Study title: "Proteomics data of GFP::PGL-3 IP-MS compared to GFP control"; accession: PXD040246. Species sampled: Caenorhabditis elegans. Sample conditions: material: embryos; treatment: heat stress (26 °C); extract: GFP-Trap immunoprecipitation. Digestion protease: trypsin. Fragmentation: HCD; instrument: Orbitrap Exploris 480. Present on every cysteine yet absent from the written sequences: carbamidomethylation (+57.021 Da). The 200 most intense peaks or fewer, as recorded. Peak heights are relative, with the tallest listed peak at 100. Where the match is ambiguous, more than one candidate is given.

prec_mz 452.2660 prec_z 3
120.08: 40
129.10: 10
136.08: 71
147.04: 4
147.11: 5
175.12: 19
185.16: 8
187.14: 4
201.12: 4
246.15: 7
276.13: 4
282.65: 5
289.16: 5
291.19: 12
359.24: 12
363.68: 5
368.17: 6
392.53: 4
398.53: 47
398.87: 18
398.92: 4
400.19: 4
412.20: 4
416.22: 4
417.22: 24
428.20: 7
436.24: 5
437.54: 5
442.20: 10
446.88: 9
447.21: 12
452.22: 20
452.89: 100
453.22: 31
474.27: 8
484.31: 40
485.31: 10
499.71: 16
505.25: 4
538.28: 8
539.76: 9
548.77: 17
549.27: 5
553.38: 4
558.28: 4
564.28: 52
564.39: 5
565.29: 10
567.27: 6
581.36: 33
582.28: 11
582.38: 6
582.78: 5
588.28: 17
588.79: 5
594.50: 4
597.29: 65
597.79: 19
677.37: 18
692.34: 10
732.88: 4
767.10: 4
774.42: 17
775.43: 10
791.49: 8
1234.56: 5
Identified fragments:
175.12 → y1 +R
289.16 → y2 +N
417.22 → y3 +Q
564.28 → y4 +F
282.65 → y4 2+
677.37 → y5 +L
774.42 → y6 +P
436.24 → y7 2+ +P
484.31 → b4
581.36 → b5 +P
291.19 → b5 2+
791.49 → b7 +PL
400.19 → y3-NH3
120.08 → imm F
485.31 → b4 13C
565.29 → y4 13C
775.43 → y6 13C
Candidate: KLELPPLFQNR
P(correct): 0.99
Other candidates: nothing close
Mods: none
Chemical formula: C63H103N17O16
Explained intensity: 32%
Bonds covered: 7 of 10
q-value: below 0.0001
Protein: UBA domain-containing protein (CELE_T24B8.7, G5EG81)
Organism: Caenorhabditis elegans
Precursor neutral mass: 1353.776 Da